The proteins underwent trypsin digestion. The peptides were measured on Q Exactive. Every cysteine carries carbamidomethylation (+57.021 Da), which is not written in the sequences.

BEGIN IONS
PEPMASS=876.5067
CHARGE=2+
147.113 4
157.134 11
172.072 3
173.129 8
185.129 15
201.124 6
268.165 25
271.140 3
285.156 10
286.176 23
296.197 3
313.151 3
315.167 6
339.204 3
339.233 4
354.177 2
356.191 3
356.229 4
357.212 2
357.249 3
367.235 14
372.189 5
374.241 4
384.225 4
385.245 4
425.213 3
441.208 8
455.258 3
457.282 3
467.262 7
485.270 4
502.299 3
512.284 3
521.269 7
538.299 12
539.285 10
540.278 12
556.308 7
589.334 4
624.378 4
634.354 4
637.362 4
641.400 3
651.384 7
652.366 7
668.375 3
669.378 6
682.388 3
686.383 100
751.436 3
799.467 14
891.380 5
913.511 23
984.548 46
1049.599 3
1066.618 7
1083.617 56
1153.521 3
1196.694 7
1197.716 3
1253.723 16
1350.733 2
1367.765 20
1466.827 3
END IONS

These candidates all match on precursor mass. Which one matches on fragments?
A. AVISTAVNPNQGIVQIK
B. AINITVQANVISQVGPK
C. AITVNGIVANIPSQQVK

C - AITVNGIVANIPSQQVK.

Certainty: 99%
Peak assignments:
ion	m/z
y1	147.113
y3	374.241
y4	502.299
y5	589.334
y6	686.383
y7	799.467
y8	913.511
y9	984.548
y10	1083.617
y11	1196.694
y12	1253.723
y13	1367.765
y14	1466.827
b2	185.129
b3	286.176
b4	385.245
b6	556.308
b11	1066.618
y3-H2O	356.229
y3-NH3	357.212
y4-NH3	485.270
y6-H2O	668.375
y13-NH3	1350.733
b3-H2O	268.165
b4-H2O	367.235
b6-H2O	538.299
b6-NH3	539.285
b7-H2O	651.384
b7-NH3	652.366
b8-NH3	751.436
b11-NH3	1049.599
a2	157.134
a4	357.249
internal-NG	172.072
internal-TV-CO	173.129
internal-TV	201.124
internal-VNG	271.140
internal-NGI	285.156
internal-PSQ	313.151
internal-TVN	315.167
internal-QQV	356.191
internal-TVNG	372.189
internal-VNGI	384.225
internal-PSQQ	441.208
internal-PSQQV	540.278